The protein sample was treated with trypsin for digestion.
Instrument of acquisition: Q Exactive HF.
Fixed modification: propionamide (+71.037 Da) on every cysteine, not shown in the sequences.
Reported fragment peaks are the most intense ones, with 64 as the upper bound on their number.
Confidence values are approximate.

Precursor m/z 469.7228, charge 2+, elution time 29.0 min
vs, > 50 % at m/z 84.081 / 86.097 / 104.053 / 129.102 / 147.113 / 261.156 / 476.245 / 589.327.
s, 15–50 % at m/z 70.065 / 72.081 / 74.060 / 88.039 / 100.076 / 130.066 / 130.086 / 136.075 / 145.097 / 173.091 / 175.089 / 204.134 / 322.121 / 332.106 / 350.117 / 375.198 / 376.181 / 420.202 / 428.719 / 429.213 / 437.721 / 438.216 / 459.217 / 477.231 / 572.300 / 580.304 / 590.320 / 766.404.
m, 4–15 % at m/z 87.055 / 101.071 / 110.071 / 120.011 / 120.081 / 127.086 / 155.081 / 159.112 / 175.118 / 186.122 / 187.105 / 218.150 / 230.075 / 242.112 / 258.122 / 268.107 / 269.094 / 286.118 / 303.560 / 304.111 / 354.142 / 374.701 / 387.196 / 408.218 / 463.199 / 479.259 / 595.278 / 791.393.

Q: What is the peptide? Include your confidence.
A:
1. M(ox)W(ox)ITNGGK, probability 90%

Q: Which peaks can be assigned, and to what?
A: 74.060 [T immonium], 84.081 [K-NH3 immonium], 86.097 [L/I immonium], 87.055 [N immonium], 104.053 [M immonium], 129.102 [y1-H2O], 130.086 [y1-NH3], 147.113 [y1], 186.122 [y2-H2O], 187.105 [y2-NH3], 204.134 [y2], 261.156 [y3], 286.118 [b2-CH4SO], 322.121 [a2], 332.106 [b2-H2O], 350.117 [b2], 375.198 [y4], 387.196 [y7-H2O++], 437.721 [p-CH4SO++], 459.217 [y5-NH3], 463.199 [b3], 476.245 [y5], 572.300 [y6-NH3], 589.327 [y6]

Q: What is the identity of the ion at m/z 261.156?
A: The ion y3 accounts for m/z 261.156: the last 3 residues (GGK), charge 1+.

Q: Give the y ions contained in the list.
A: y1, y2, y3, y4, y5 and y6.

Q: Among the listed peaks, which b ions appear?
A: b2 and b3.

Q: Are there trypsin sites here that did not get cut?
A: None present.